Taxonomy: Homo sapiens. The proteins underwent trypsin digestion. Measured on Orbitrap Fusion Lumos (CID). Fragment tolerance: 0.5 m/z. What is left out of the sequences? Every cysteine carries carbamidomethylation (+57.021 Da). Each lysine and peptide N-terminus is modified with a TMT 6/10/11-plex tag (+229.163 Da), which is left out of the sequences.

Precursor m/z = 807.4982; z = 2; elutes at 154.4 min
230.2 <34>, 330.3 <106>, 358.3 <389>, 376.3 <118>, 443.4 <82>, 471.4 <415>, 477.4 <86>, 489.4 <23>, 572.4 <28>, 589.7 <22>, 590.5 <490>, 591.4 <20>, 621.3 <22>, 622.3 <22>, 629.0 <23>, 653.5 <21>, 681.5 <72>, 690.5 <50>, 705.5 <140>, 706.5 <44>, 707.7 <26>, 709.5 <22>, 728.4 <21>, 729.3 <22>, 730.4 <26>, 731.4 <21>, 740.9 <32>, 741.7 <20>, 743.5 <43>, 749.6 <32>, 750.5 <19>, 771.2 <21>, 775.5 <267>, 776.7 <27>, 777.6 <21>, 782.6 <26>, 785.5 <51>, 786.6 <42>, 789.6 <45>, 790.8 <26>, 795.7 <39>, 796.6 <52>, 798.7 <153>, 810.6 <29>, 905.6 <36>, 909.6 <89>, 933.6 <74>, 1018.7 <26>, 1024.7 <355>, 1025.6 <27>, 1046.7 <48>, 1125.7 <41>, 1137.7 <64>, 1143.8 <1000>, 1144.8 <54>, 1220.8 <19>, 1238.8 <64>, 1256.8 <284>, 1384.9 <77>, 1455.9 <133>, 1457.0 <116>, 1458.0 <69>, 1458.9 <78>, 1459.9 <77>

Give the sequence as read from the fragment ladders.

The precursor is at m/z 807.4982, its charge is 2+, and its neutral mass is 1612.982 Da.

y-ion series, C-terminus onward, starting at 19.018 (water plus a proton):
y1 376.3: +357.3 = K(+229.16)
y2 477.4: +101.1 = T
y3 590.5: +113.1 = L/I
y4 705.5: +115.0 = D
y6 933.6: +228.1 = a gap that could be D + L/I, or E + V, or M + P, or N + N
y7 1046.7: +113.1 = L/I
y8 1143.8: +97.1 = P
y9 1256.8: +113.0 = L/I
From: last y ion; to: whole peptide (MH+); difference: 357.2 = Q with the terminal +229.16

Start at 1.007 (a proton) and follow the b series from the N-terminus:
b1 358.3: +357.3 = Q with the terminal +229.16
b2 471.4: +113.1 = L/I
b4 681.5: +210.1 = a gap that could be L/I + P
b5 810.6: +129.1 = E
b6 909.6: +99.0 = V
b7 1024.7: +115.1 = D
b8 1137.7: +113.0 = L/I
The last b ion falls 458.3 short of MH+ minus water, which corresponds to a gap that could be K(+229.16) + T

matched_peptide = QLPLEVDLTK; calculated_mass = 1612.981 Da. The masses do not tell L from I, so that choice is not read from the ladders.

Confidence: almost certain
Peaks accounted for:
1143.8,y8
590.5,y3
471.4,b2
358.3,b1
1024.7,b7
1256.8,y9
798.7,p-H2O 2+
705.5,y4
376.3,y1
330.3,a1
909.6,b6
477.4,y2
443.4,a2
933.6,y6
681.5,b4
1137.7,b8
1144.8,y8 isotope
1046.7,y7
706.5,y4 isotope
1125.7,y8-H2O
810.6,b5
1025.6,b7 isotope
782.6,a5
629.0,y9 2+
653.5,a4
591.4,y3 isotope
1220.8,b9-H2O